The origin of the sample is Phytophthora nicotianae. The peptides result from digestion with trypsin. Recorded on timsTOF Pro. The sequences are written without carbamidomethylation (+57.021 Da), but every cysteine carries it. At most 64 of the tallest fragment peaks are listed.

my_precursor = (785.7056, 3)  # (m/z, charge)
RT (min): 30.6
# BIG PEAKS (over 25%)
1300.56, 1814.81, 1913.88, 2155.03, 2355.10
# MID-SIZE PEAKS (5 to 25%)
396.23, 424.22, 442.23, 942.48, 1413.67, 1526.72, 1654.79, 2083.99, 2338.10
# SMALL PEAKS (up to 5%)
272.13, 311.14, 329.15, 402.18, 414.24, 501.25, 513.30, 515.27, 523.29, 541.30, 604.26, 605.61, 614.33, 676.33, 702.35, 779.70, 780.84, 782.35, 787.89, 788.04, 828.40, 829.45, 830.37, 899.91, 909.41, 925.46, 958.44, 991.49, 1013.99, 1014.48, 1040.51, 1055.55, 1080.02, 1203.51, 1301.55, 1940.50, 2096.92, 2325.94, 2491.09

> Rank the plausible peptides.
* EAAGIVCQLLPADDTCHEDLK	secure, 99%

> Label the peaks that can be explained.
272.13: b3, 311.14: b4-H2O, 329.15: b4, 402.18: internal CQL, 424.22: b5-H2O, 442.23: b5, 501.25: internal IVCQ, 513.30: a6, 515.27: internal CQLL, 523.29: b6-H2O, 541.30: b6, 779.70: prec-H2O³⁺, 925.46: b9-NH3, 942.48: b9, 1013.99: y17²⁺, 1055.55: b10, 1203.51: y10, 1300.56: y11, 1413.67: y12, 1526.72: y13, 1654.79: y14, 1814.81: y15, 1913.88: y16, 2083.99: y18, 2155.03: y19, 2355.10: prec

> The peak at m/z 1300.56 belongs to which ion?
The ion y11 accounts for m/z 1300.56: the last 11 residues (PADDTCHEDLK), charge 1+.

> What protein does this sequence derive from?
Proactivator polypeptide (AM587_10016984, A0A0W8C800), residues 872 to 892; number of other genes with the same peptide: 5.